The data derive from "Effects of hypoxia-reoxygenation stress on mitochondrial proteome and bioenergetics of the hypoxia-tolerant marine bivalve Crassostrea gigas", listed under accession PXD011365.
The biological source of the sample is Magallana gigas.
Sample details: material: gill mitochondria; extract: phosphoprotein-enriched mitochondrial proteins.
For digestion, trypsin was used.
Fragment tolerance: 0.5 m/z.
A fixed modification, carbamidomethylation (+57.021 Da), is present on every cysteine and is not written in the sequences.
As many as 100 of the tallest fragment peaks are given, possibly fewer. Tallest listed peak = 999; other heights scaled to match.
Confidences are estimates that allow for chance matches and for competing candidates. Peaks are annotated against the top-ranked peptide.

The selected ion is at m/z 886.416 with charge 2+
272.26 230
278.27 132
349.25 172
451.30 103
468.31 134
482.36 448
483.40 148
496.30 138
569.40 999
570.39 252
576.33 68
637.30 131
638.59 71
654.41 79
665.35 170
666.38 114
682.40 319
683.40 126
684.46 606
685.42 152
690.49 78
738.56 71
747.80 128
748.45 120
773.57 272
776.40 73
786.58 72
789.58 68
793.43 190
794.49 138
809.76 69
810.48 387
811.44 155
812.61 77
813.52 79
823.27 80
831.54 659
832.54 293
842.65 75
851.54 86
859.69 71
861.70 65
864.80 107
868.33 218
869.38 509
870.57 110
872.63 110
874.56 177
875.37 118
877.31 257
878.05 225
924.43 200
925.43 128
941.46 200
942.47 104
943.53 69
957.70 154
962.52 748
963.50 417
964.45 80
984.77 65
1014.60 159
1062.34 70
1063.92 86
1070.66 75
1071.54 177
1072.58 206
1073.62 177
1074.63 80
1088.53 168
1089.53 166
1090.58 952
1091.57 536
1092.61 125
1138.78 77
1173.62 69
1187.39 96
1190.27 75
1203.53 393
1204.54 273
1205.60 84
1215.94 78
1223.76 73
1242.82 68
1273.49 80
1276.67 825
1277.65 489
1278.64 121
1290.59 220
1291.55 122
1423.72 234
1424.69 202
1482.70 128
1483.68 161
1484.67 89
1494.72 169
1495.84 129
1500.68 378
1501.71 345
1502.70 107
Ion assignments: 272.26 y2 +PR | 482.36 y4 +PI | 569.40 y5 +S | 684.46 y6 +D | 831.54 y7 +F | 962.52 y8 +M | 1090.58 y9 +Q | 1276.67 y10 +W | 1423.72 y11 +F | 1494.72 y12 +A | 278.27 b2 +YN | 349.25 b3 +A | 496.30 b4 +F | 682.40 b5 +W | 810.48 b6 +Q | 941.46 b7 +M | 1088.53 b8 +F | 1203.53 b9 +D | 1290.59 b10 +S | 1500.68 b12 +PI | 813.52 y7-H2O | 1072.58 y9-H2O | 665.35 b5-NH3 | 793.43 b6-NH3 | 924.43 b7-NH3 | 1071.54 b8-NH3 | 1273.49 b10-NH3 | 1482.70 b12-H2O | 1483.68 b12-NH3 | 468.31 a4 | 654.41 a5 | 483.40 y4 M+1 | 570.39 y5 M+1 | 683.40 b5 M+1 | 685.42 y6 M+1 | 811.44 b6 M+1 | 832.54 y7 M+1 | 925.43 b7-NH3 M+1 | 942.47 b7 M+1 | 963.50 y8 M+1 | 1073.62 y9-H2O M+1 | 1091.57 y9 M+1 | 1204.54 b9 M+1 | 1277.65 y10 M+1 | 1291.55 b10 M+1 | 1424.69 y11 M+1 | 1484.67 b12-NH3 M+1 | 1495.84 y12 M+1 | 1501.71 b12 M+1
Interpretation: YNAFWQMFDSPIPR (confidence 0.99)
PTMs: none | Chemical formula: C84H114N20O21S | Calculated monoisotopic mass: 1770.8188 Da | Backbone bonds with an ion: 10 of 13 | Stretches of unproven order: Y1-N2, P11-I12, P13-R14